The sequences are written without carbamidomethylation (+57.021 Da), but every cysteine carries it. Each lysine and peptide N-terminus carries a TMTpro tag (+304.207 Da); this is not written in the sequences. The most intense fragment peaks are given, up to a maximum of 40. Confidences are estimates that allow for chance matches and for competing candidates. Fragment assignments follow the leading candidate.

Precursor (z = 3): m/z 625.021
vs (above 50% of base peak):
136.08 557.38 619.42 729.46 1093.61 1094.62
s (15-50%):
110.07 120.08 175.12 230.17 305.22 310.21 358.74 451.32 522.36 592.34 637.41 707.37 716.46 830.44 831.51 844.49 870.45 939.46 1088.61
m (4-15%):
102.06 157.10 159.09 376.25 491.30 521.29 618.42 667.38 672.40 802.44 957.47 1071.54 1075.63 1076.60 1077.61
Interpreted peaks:
* 136.08 = imm(Y)
* 159.09 = imm(W)
* 305.22 = tag ion
* 310.21 = y3^2+
* 358.74 = y4^2+
* 451.32 = y1
* 491.30 = b1
* 522.36 = y2
* 592.34 = b2
* 619.42 = y3
* 707.37 = b3
* 716.46 = y4
* 939.46 = b5-H2O
* 957.47 = b5
Possible peptides:
- WTDYSLSPPAK, high
Mods: only the fixed ones; Molecular formula: C75[13C]14H135N15[15N]4O24; Backbone bonds with an ion: 8 of 10; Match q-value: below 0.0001; Source protein: Rho guanine nucleotide exchange factor 11 (Arhgef11, Q68FM7); Stretches of unproven order: Y4-S5, L6-S7

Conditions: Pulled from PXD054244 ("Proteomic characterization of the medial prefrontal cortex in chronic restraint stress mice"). Organism of origin: Mus musculus. Experimental condition: material: medial prefrontal cortex. Proteins were proteolysed with trypsin. The experiment used Orbitrap Fusion Lumos as its mass spectrometer.